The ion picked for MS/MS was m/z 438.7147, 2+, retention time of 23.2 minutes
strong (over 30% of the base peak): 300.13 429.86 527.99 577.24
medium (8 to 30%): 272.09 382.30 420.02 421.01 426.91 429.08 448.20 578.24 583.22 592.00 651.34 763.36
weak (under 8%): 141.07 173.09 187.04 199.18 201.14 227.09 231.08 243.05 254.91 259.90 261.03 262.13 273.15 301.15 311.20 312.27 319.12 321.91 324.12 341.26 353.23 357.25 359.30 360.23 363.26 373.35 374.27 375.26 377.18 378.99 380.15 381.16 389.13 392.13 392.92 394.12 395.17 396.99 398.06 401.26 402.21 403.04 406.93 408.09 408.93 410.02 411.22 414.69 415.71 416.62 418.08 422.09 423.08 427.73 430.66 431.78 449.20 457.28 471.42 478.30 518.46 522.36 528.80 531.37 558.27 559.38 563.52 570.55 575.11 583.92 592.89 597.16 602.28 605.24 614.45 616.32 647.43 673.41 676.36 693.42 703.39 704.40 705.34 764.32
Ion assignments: {"262.13": "y2 +SR", "319.12": "y3 +G", "448.20": "y4 +E", "577.24": "y5 +E", "763.36": "y6 +W", "382.30": "y6++", "300.13": "b2 +LW", "429.08": "b3 +E", "558.27": "b4 +E", "411.22": "b3-H2O", "272.09": "a2", "429.86": "p-H2O++", "449.20": "y4 13C", "578.24": "y5 13C", "764.32": "y6 13C"}
Call: LWEEGSR
Confidence: 98%
Mods: none
Theoretical neutral mass: 875.4137 Da
Bond coverage: 5 of 6
Neutral mass: 875.415 Da
Order taken from the database: S6-R7

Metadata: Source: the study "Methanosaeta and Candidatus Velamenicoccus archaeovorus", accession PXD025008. Conditions of this sample: run type: fraction series; organism: Methanosaeta and Candidatus Velamenicoccus archaeovorus (enrichment culture); material: cells; medium: methanogenic medium with limonene as carbon source; fraction: gel slice 01. enzyme=trypsin. Acquisition details: instrument LTQ Orbitrap Velos, fragmentation CID. Low-resolution MS/MS; allow 0.5 m/z on fragment masses.